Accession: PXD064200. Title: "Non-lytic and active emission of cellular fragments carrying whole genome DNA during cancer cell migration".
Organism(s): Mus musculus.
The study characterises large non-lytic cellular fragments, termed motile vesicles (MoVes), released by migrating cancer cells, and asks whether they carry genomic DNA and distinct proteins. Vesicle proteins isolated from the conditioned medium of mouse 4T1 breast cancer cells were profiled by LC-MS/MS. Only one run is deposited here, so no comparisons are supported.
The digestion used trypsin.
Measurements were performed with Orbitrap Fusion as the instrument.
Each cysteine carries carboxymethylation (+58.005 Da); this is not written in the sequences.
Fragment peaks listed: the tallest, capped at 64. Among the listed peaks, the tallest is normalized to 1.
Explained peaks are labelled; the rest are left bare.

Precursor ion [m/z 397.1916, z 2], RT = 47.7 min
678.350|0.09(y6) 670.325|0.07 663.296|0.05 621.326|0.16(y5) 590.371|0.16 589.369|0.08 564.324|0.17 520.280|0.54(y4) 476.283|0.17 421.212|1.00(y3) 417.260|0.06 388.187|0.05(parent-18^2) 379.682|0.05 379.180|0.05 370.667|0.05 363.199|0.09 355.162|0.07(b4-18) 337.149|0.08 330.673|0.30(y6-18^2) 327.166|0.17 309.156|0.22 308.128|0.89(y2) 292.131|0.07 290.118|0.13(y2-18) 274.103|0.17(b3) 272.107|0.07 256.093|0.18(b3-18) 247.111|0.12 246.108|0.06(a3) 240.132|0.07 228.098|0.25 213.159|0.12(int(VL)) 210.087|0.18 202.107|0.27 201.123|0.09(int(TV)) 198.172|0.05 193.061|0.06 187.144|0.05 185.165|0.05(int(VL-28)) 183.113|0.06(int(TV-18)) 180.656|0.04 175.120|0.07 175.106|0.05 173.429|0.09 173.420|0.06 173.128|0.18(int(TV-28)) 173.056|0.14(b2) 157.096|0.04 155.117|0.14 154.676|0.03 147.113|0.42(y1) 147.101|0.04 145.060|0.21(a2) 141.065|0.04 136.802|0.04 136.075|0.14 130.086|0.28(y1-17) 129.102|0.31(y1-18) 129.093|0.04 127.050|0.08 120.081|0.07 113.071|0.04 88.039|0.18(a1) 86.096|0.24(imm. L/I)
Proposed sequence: DGTVLCK [99%]
Molecular formula: C32H56N8O13S | Calculated monoisotopic mass: 792.3688 Da | Precursor mass error: -0.1 ppm | Matched intensity: 62% | Cleavages seen: 6 of 6 | Precursor neutral mass: 792.369 Da | Order not shown by the fragments: none